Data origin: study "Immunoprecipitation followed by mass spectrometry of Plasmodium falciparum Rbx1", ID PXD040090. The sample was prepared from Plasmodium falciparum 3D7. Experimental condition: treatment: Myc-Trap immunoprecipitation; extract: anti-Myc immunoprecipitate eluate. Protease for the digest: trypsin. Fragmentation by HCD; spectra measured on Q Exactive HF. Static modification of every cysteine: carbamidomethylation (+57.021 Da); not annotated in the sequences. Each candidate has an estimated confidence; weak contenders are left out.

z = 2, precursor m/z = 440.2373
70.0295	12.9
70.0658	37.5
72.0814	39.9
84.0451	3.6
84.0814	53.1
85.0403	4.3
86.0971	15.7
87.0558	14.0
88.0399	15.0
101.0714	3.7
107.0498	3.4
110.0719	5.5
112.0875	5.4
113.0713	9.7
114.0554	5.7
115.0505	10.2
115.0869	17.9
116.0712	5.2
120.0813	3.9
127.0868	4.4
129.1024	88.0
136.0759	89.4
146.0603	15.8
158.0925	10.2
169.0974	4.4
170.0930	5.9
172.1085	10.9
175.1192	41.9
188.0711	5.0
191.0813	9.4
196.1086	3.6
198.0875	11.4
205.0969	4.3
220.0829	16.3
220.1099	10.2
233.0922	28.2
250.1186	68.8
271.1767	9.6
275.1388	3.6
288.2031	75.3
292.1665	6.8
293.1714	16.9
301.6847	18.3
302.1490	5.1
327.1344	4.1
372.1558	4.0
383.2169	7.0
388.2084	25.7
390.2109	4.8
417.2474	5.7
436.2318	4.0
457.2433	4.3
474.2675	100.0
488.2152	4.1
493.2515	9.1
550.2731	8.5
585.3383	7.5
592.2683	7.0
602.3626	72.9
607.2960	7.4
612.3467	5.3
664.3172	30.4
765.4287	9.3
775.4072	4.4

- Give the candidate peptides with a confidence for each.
  NYKGEIR
Match confidence: very high
Lower-ranked matches: n/a

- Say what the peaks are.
  175.1192  y1
288.2031  y2
417.2474  y3
474.2675  y4
602.3626  y5
301.6847  y5++
765.4287  y6
383.2169  y6++
592.2683  b5
158.0925  y1-NH3
271.1767  y2-NH3
457.2433  y4-NH3
585.3383  y5-NH3
293.1714  y5-NH3++
87.0558  a1
250.1186  a2
292.1665  internal-YK
84.0451  E-H2O immonium
84.0814  K-NH3 immonium
86.0971  L/I immonium
112.0875  R-NH3 immonium
136.0759  Y immonium

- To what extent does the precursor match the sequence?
  Against the calculated m/z of 440.2378, the error is -1.1 ppm.